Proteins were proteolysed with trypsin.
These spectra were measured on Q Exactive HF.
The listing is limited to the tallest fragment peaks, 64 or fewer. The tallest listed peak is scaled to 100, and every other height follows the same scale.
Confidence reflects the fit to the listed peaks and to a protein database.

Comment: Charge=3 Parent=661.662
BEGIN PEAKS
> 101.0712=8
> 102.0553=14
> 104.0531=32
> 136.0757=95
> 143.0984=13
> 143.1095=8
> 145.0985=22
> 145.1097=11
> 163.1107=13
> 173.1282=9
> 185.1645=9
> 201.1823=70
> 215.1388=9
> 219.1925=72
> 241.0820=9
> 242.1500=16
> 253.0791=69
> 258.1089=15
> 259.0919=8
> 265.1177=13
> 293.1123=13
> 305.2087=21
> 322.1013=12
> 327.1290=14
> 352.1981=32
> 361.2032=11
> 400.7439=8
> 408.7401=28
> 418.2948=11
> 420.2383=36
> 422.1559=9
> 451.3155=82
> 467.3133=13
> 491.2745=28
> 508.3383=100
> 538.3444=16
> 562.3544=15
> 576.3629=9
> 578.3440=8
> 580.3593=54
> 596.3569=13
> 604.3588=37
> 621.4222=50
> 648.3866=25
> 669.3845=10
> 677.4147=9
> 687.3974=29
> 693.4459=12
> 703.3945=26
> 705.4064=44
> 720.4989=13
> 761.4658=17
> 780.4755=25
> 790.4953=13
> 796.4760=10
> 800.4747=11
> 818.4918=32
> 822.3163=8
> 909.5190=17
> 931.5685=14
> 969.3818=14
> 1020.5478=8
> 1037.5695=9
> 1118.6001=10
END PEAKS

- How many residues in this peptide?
  Residue count: 14.

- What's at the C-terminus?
  Lysine, K.

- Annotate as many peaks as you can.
  Imm-E at 102.0553, Imm-M at 104.0531, Imm-Y at 136.0757, a2 at 265.1177, b2 at 293.1123, b3 at 422.1559, y1 at 451.3155, y2 at 508.3383, y3 at 621.4222, y4 at 720.4989, b7 at 822.3163, b8 at 969.3818

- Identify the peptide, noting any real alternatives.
  YEEVDDAFYMVIGK[+304.2054], confident

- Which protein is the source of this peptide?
  Translationally-controlled tumor protein homolog (C7M84_017393, A0A3R7SKF0), residues 55 to 68 (other genes whose proteins hold it: 1).

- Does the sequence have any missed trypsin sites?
  Zero missed sites.

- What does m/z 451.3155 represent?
  The peak at m/z 451.3155 comes from y1, that is, the last residue (K), charge 1+.